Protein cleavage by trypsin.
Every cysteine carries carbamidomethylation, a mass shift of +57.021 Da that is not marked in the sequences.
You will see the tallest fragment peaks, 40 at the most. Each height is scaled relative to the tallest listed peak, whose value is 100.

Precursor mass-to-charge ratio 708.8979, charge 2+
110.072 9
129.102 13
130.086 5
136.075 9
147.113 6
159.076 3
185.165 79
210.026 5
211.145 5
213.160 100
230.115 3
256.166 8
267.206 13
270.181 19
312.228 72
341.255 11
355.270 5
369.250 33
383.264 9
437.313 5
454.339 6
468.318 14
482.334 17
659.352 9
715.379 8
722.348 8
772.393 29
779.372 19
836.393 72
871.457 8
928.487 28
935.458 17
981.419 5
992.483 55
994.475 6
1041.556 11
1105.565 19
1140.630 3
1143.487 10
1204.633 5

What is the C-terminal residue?
K = lysine.

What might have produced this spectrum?
IVVIGVGGGGSNM(ox)IK
Probability correct: 0.99
Could also be: -

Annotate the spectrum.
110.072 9 ?
129.102 13 y1-18
130.086 5 y1-17
136.075 9 ?
147.113 6 y1
159.076 3 ?
185.165 79 a2
210.026 5 ?
211.145 5 ?
213.160 100 b2
230.115 3 ?
256.166 8 ?
267.206 13 ?
270.181 19 int. VIG
312.228 72 b3
341.255 11 ?
355.270 5 ?
369.250 33 int. VVIG
383.264 9 ?
437.313 5 ?
454.339 6 a5
468.318 14 ?
482.334 17 b5
659.352 9 ?
715.379 8 ?
722.348 8 y7
772.393 29 y9-64
779.372 19 y8
836.393 72 y9
871.457 8 y10-64
928.487 28 y11-64
935.458 17 y10
981.419 5 ?
992.483 55 y11
994.475 6 ?
1041.556 11 ?
1105.565 19 y12
1140.630 3 y13-64
1143.487 10 ?
1204.633 5 y13

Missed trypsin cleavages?
There are none.